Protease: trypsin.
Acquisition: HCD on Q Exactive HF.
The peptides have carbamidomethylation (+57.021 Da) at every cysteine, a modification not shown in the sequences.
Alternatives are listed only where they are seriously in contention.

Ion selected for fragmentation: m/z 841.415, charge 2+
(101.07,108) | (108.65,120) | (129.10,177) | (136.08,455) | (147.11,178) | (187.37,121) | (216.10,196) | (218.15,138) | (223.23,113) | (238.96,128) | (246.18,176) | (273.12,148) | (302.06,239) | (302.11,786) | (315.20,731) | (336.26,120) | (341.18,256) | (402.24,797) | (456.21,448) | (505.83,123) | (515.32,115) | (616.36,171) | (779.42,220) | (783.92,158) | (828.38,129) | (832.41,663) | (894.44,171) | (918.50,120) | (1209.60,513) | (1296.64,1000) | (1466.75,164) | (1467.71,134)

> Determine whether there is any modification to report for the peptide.
No, there is none to report.

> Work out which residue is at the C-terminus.
Lysine [K].

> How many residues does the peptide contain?
Residue count: 16.

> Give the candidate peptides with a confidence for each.
  QSGLSSDLDYTISPAK, near certain

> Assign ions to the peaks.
[(101.07, "a_1+"), (129.10, "y_1-H2O+"), (136.08, "imm(Y)"), (147.11, "y_1+"), (216.10, "b_2+"), (218.15, "y_2+"), (273.12, "b_3+"), (315.20, "y_3+"), (402.24, "y_4+"), (456.21, "b_5-NH3+"), (515.32, "y_5+"), (616.36, "y_6+"), (779.42, "y_7+"), (832.41, "precursor-H2O++"), (894.44, "y_8+"), (1209.60, "y_11+"), (1296.64, "y_12+"), (1466.75, "y_14+")]